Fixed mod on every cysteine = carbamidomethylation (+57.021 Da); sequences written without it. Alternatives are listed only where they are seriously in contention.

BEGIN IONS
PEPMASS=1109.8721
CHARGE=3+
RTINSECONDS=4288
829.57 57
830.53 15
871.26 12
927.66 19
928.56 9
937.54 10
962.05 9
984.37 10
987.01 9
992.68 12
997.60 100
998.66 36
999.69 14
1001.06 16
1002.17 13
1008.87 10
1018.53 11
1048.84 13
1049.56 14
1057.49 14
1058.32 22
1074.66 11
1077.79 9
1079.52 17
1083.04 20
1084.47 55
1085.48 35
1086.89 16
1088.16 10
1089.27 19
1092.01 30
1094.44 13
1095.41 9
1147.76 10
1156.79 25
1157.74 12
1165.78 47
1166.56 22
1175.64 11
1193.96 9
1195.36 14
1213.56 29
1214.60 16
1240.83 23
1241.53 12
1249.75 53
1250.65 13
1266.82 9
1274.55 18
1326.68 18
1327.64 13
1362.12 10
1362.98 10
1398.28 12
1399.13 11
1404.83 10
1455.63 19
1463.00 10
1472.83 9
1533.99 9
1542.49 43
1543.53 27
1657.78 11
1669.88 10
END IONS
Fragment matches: y11 = 997.60; y12 +S = 1084.47; y13 +E = 1213.56; y14 +L = 1326.68; y15 +E = 1455.63; y17 +TI = 1669.88; y20^2 +GPV = 962.05; b10 = 1175.64; b12 +ND = 1404.83; b15 +GPV = 1657.78; b18^2 +TIE = 1001.06; b19^2 +L = 1057.49; b21^2 +ES = 1165.78; b23^2 +PA = 1249.75; b26^2 +PGA = 1362.12; b30^2 = 1542.49; y9 or b15^2 = 829.57; y11 M+1 = 998.66; y12 M+1 = 1085.48; y13 M+1 = 1214.60; y14 M+1 = 1327.64
Candidate peptides:
1. FGAYMQVHIQNDGPVTIELESPAPGAASSDPK isolated at M+1 0.90
Explained intensity: 51%
Bonds covered: 11 of 31

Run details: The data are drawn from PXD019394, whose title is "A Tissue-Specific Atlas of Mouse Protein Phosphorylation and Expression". Sample source (organism): Mus musculus. Tissue protein extracts separated by SDS-PAGE (65 µg), gel slices digested in-gel with trypsin; phosphopeptides enriched by SCX fractionation and IMAC; LC-MS/MS on LTQ-Velos-Orbitrap. The sample: run type: fraction series; material: brain; extract: whole proteome, in-gel tryptic digest; fraction: 10. The peptides come from proteins digested with trypsin. Fragmentation | CID. Fragment tolerance: 0.5 m/z.